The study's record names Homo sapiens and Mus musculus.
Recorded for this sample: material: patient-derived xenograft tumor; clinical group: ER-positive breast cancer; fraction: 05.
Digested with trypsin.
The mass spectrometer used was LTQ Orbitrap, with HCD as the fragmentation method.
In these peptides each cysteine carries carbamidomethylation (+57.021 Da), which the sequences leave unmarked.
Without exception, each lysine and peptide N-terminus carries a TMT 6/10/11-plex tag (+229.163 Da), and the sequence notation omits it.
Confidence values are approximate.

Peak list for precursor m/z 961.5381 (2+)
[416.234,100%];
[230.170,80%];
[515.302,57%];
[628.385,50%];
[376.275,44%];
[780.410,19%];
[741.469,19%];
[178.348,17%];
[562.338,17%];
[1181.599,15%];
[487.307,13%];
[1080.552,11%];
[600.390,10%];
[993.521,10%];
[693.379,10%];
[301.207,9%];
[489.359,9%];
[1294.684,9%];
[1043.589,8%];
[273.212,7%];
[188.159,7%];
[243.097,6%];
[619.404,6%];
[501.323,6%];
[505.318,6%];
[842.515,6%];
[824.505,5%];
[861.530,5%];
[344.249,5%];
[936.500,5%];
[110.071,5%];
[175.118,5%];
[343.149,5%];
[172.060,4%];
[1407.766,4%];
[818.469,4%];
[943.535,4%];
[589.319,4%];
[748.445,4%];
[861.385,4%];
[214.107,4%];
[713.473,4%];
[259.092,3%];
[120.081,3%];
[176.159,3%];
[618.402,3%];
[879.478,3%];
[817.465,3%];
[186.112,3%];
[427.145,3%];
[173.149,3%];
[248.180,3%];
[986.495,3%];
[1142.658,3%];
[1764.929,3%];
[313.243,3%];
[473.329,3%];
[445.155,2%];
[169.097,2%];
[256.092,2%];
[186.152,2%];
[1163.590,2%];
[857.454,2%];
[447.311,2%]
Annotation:
376.275,y1 +K
505.318,y2 +E
562.338,y3 +G
693.379,y4 +M
780.410,y5 +S
879.478,y6 +V
936.500,y7 +G
993.521,y8 +G
1080.552,y9 +S
1181.599,y10 +T
1294.684,y11 +I
1407.766,y12 +I
301.207,b1 +A
416.234,b2 +D
515.302,b3 +V
628.385,b4 +I
741.469,b5 +I
842.515,b6 +T
1043.589,b9 +SGG
1142.658,b10 +V
1163.590,y10-H2O
824.505,b6-H2O
273.212,a1
487.307,a3
600.390,a4
713.473,a5
230.170,tag ion
Potential peptides:
#1 ADVIITSGGVSMGEK, 99%
Chemical formula: C77[13C]8H146N18[15N]2O27S
Calculated monoisotopic mass: 1921.0596 Da
Precursor error: +1.1 ppm
Explained intensity: 77%
Bonds covered: 14 of 14
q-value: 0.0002
Precursor neutral mass: 1921.062 Da
Stretches of unproven order: none